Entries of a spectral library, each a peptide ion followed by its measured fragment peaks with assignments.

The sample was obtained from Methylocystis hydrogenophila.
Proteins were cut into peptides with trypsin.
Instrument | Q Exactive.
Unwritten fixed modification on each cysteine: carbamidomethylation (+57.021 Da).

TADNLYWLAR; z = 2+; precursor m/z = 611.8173
    86.097 <831> "immonium L/I"
    101.071 <176>
    110.072 <156>
    120.081 <260>
    129.102 <161>
    130.086 <91>
    136.076 <142> "immonium Y"
    145.097 <922> "a2"
    147.113 <95>
    159.077 <178> "internal AD-CO"
    173.092 <498> "b2"
    175.119 <302> "y1"
    185.165 <115>
    187.071 <490> "internal AD"
    201.106 <90>
    201.124 <131>
    207.113 <119>
    213.160 <83>
    229.119 <84>
    230.078 <178> "internal DN"
    246.156 <200> "y2"
    258.144 <82>
    286.139 <415>
    288.118 <107> "b3"
    300.155 <83>
    359.240 <171> "y3"
    385.136 <101> "b4-NH3"
    393.180 <147>
    399.222 <89>
    524.222 <151>
    545.320 <499> "y4"
    639.248 <263>
    708.382 <1000> "y5"
    752.330 <202>
    821.466 <273> "y6"
    823.367 <321>
    935.510 <233> "y7"
    936.455 <302>
    1033.507 <115> "y8-NH3"
    1050.537 <689> "y8"
Probability correct: 90%

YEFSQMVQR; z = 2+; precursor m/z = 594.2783
    84.045 <60> "immonium E-H2O"
    84.081 <86>
    86.097 <376>
    89.072 <107>
    101.071 <54> "immonium Q"
    102.055 <73> "immonium E"
    110.072 <193>
    120.081 <327> "immonium F"
    129.102 <158>
    130.086 <60>
    136.076 <1000> "immonium Y"
    143.118 <42>
    147.113 <131>
    157.133 <75>
    159.092 <78>
    175.119 <209> "y1"
    183.077 <70>
    200.103 <133>
    201.123 <44>
    202.086 <77>
    207.113 <46> "internal FS-CO"
    213.087 <41>
    235.106 <52> "internal FS"
    265.118 <751> "a2"
    293.113 <531> "b2"
    303.177 <111> "y2"
    333.193 <49>
    359.193 <93>
    382.174 <41>
    402.246 <109> "y3"
    533.287 <210> "y4"
    644.324 <38> "y5-NH3"
    661.345 <176> "y5"
    748.377 <445> "y6"
    802.403 <45>
    873.456 <45>
    878.423 <48> "y7-NH3"
    895.445 <852> "y7"
    1006.483 <45> "y8-H2O"
    1024.487 <126> "y8"
Probability correct: 99%

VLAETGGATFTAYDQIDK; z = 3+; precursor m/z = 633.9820
    136.076 <298> "immonium Y"
    145.097 <141> "internal AT-CO"
    147.113 <137> "y1"
    173.092 <177> "internal AT"
    185.165 <892> "a2"
    201.087 <177> "internal AE"
    207.113 <102>
    213.160 <503> "b2"
    217.137 <216>
    221.129 <183> "internal TF-CO"
    231.115 <102> "internal TF-H2O"
    244.093 <118> "internal DQ"
    245.132 <111>
    249.123 <94> "internal TF"
    257.124 <132>
    262.139 <249> "y2"
    284.197 <140> "b3"
    287.134 <107> "internal TGGA"
    316.169 <126>
    370.168 <94>
    375.224 <167> "y3"
    390.210 <101>
    407.156 <168> "internal YDQ"
    486.254 <136> "y4-NH3"
    503.282 <213> "y4"
    588.262 <98>
    602.288 <179>
    618.309 <484> "y5"
    699.375 <124>
    781.372 <1000> "y6"
    782.387 <589>
    800.420 <127> "b9"
    850.406 <122>
    851.406 <177>
    852.409 <878> "y7"
    953.457 <749> "y8"
    1021.511 <169>
    1082.513 <105> "y9-H2O"
    1100.525 <220> "y9"
    1201.574 <101> "y10"
Probability correct: 99%

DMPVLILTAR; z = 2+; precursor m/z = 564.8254
    84.045 <12>
    86.097 <120> "immonium L/I"
    104.053 <26> "immonium M"
    110.072 <24>
    120.081 <57>
    136.076 <15>
    153.066 <34>
    159.059 <11>
    159.092 <39>
    169.134 <646> "internal PV-CO"
    171.076 <369>
    175.119 <74> "y1"
    185.165 <11> "internal VL-CO"
    197.129 <526> "internal PV"
    199.181 <29> "internal LI-CO"
    213.160 <11> "internal VL"
    219.080 <427> "a2"
    227.175 <15> "internal LI"
    229.065 <15> "b2-H2O"
    246.157 <47> "y2"
    247.075 <110> "b2"
    310.212 <243> "internal PVL"
    330.178 <12> "y3-NH3"
    344.128 <73> "b3"
    347.204 <114> "y3"
    395.302 <43>
    415.201 <24> "a4"
    423.297 <57> "internal PVLI"
    425.238 <15>
    441.792 <365> "y8++"
    443.199 <47> "b4"
    443.255 <11>
    460.288 <317> "y4"
    536.384 <29> "internal PVLIL"
    573.372 <469> "y5"
    627.357 <11>
    686.456 <1000> "y6"
    755.414 <11>
    785.523 <262> "y7"
    882.577 <600> "y8"
Probability correct: 99%

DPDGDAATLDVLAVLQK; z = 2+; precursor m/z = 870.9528
    185.092 <527> "a2"
    213.087 <522> "b2"
    242.150 <152> "internal LQ"
    257.161 <147> "y2-H2O"
    258.145 <237> "y2-NH3"
    270.108 <112> "internal PDG"
    275.171 <263> "y2"
    310.104 <180> "b3-H2O"
    328.114 <460> "b3"
    385.135 <588> "b4"
    388.255 <668> "y3"
    482.151 <213> "b5-H2O"
    487.324 <417> "y4"
    500.162 <722> "b5"
    527.211 <118> "internal PDGDAA"
    543.203 <139> "a6"
    553.189 <185> "b6-H2O"
    558.361 <484> "y5"
    571.199 <729> "b6"
    592.280 <132>
    611.376 <114>
    613.356 <117>
    624.226 <122> "b7-H2O"
    642.236 <646> "b7"
    671.446 <331> "y6"
    712.424 <133>
    725.269 <158> "b8-H2O"
    743.280 <209> "b8"
    770.514 <220> "y7"
    838.358 <115> "b9-H2O"
    885.541 <533> "y8"
    963.511 <134>
    971.387 <115> "b10"
    998.624 <532> "y9"
    1099.672 <1000> "y10"
    1170.708 <812> "y11"
    1241.746 <377> "y12"
    1356.770 <166> "y13"
    1413.796 <242> "y14"
    1528.819 <154> "y15"
Probability correct: 99%

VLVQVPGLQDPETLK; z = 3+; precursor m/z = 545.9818
    120.081 <493>
    129.102 <149> "y1-H2O"
    130.086 <117> "y1-NH3"
    147.113 <180> "y1"
    155.082 <135> "internal PG"
    159.092 <234>
    170.060 <96>
    175.120 <102>
    185.165 <386> "a2"
    200.139 <104> "internal VQ-CO"
    205.097 <107>
    213.160 <447> "b2"
    228.134 <478> "internal VQ"
    284.103 <193>
    294.174 <203> "y5++"
    301.129 <249>
    312.229 <127> "b3"
    327.203 <165> "internal VQV"
    328.150 <101> "internal PET"
    341.218 <172> "internal LVQ"
    361.244 <140> "y3"
    406.711 <102> "y7-H2O++"
    440.287 <378> "b4"
    511.251 <216> "internal PGLQD"
    539.355 <297> "b5"
    549.294 <302> "y10++"
    579.324 <345>
    587.340 <1000> "y5"
    678.393 <342>
    693.431 <222> "b7"
    702.367 <364> "y6"
    773.442 <164>
    791.479 <259>
    813.400 <193> "y7-NH3"
    830.427 <262> "y7"
    886.527 <96>
    905.522 <156>
    943.541 <188>
    1000.536 <126> "y9"
    1097.585 <238> "y10"
Probability correct: 99%